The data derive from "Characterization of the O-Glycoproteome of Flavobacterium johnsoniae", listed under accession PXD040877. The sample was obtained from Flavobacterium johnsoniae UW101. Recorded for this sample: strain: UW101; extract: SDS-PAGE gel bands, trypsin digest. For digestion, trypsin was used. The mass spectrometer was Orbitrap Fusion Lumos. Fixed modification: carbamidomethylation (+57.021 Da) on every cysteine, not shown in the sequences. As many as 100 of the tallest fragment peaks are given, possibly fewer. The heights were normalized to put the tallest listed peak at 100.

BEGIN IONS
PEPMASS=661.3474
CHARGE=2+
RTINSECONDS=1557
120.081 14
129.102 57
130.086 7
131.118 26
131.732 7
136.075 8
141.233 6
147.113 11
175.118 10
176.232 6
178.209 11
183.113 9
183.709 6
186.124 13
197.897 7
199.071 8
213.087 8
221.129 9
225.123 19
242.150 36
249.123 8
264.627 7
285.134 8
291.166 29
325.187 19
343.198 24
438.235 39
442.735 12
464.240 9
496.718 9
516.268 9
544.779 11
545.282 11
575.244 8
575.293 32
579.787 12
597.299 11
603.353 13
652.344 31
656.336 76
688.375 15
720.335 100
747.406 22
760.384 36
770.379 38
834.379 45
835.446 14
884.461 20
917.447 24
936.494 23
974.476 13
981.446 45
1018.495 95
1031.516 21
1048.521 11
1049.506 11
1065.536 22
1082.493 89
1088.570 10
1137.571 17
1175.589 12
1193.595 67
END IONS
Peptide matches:
1. KGAETFLHFGSK (99%)
Chemical formula: C61H92N16O17
Theoretical neutral mass: 1320.6826 Da
Matched intensity: 35%
Bonds covered: 11 of 11
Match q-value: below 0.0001
Protein: ATPase-like protein (Fjoh_3708, A5FDJ0)
Taxon: Flavobacterium johnsoniae
Observed mass: 1320.680 Da
Identified fragments: y1 147.11, y3 291.17, y4 438.24, y5 575.29, y6 688.38, y7 835.45, y8 936.49, y9 1065.54, y11 1193.60, y11²⁺ 597.30, b2 186.12, b7 747.41, b8 884.46, b8²⁺ 442.74, b9²⁺ 516.27, b10²⁺ 544.78, b11 1175.59, y1-H2O 129.10, y1-NH3 130.09, b11-NH3²⁺ 579.79, prec-H2O²⁺ 652.34, immonium F 120.08, b10²⁺+i 545.28
Likely co-fragmented peptide: LQTFNPATM[Oxidation]ER, 2+, precursor 662.32. Ions: y1 175.12, b2 242.15, b3 343.20, y6 720.34, y7 834.38, y8 981.45, y9 1082.49